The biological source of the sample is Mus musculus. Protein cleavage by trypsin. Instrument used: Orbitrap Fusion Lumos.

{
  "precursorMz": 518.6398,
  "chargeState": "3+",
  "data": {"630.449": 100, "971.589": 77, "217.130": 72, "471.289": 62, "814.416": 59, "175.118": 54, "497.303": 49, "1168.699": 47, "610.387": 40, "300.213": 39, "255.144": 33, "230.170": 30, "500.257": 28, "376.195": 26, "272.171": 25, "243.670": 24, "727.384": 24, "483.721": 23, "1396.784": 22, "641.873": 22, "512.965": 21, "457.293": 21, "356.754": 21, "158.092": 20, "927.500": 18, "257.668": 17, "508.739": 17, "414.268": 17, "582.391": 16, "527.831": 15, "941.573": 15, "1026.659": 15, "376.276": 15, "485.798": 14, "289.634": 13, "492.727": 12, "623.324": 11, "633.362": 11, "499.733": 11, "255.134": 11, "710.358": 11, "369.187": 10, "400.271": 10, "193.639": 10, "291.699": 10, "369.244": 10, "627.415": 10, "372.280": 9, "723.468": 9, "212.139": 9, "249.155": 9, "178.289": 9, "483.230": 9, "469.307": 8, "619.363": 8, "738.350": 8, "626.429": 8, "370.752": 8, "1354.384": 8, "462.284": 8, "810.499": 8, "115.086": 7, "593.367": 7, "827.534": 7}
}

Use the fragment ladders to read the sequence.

The precursor at m/z 518.6398 with charge 3+ has a neutral mass of 1552.898 Da.

The y series goes from the C-terminus, and its starting value is water plus a proton (19.018):
y1 175.118: +156.100 = R
y2 272.171: +97.053 = P
y4 500.257: +228.086 = a gap that fits M + P, or N + N (order open)
y6 727.384: +227.127 = a gap that fits A + R, or L/I + N, or Q + V (order open)
y7 814.416: +87.032 = S
y8 927.500: +113.084 = L/I
How far from the last y ion to MH+? 626.40 = a stretch of undetermined residues

Beginning at a proton (1.007), read the b ions from the N-terminus:
b? 627.415: +626.408 = a stretch of undetermined residues
b? 827.534: +200.119 = a gap that fits L/I + S, or T + V (order open)
b? 941.573: +114.039 = N
b? 1168.699: +227.126 = a gap that fits A + R, or L/I + N, or Q + V (order open)
Between the last b ion and the whole peptide (MH+ - H2O): 367.20 = a stretch of undetermined residues

Given the precursor mass, the b ion at 941.573 and the y ion at 500.257 break bonds that are 113.08 apart: L/I
Given the precursor mass, the b ion at 1168.699 and the y ion at 500.257 break bonds that are 114.04 apart: N
Given the precursor mass, the b ion at 1168.699 and the y ion at 272.171 break bonds that are 114.04 apart: N

From these steps alone: <gap 626.408>LSNLNNPR. Leu and Ile weigh the same, so both are written L.

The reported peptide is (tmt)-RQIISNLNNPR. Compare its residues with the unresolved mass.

(tmt)-RQI accounts for the 626.408 gap (calc. 626.407).
The whole peptide comes to 1552.900 Da, against 1552.898 measured.

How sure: 99%
Identified fragments: y(1)-NH3 (158.092), y(1) (175.118), b(1)^2 (193.639), cleaved tag (230.170), b(2)-NH3^2 (249.155), y(2)-NH3 (255.144), b(2)^2 (257.668), y(2) (272.171), y(3)-NH3 (369.187), b(4)^2 (370.752), b(5)^2 (414.268), b(6)-H2O^2 (462.284), b(6)^2 (471.289), y(4)-NH3 (483.230), b(2)-NH3 (497.303), y(4) (500.257), parent-NH3^3 (512.965), b(7)^2 (527.831), b(3)-NH3 (610.387), b(3) (627.415), b(9)-NH3^2 (633.362), b(9)^2 (641.873), y(6)-NH3 (710.358), b(4)-NH3 (723.468), y(6) (727.384), b(5)-NH3 (810.499), y(7) (814.416), b(5) (827.534), y(8) (927.500), b(6) (941.573), b(8) (1168.699)